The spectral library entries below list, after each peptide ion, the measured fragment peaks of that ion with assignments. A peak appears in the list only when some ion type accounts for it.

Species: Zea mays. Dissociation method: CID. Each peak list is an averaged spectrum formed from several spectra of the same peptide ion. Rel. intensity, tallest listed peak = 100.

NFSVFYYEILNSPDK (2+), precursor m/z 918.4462
234.120 26 a2
262.114 57 b2
331.134 100 b3-18
349.143 35 b3
359.186 22 y3
430.201 75 b4-18
431.184 15 b4-17
446.221 21 y4
448.210 23 b4
560.258 37 y5
567.286 25 a5
578.253 17 b5-17
595.283 30 b5
673.343 43 y6
741.311 12 b6-17
786.426 43 y7
909.921 17 precursor-17^2
915.465 63 y8
1050.439 16 b8
1078.528 83 y9
1241.588 56 y10
1388.657 44 y11
Assignment confidence: 0.99

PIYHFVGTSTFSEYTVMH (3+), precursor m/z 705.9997
287.114 17 y2
386.184 20 y3
487.228 12 y4
543.265 65 b10-18^2
552.274 13 b10^2
616.802 14 b11-18^2
617.295 16 b11-18^2+i
630.333 6 a5
650.288 68 y5
651.300 22 y5+i
658.324 21 b5
660.315 12 b12-18^2
724.835 27 b13-18^2
757.389 9 b6
779.325 55 y6
814.418 6 b7
866.357 100 y7
915.462 29 b8
984.480 10 b9-18
985.496 11 b9-18+i
995.403 7 y8-18
1002.483 25 b9
1013.429 29 y8
1085.526 19 b10-18
1103.548 24 b10
Assignment confidence: 0.99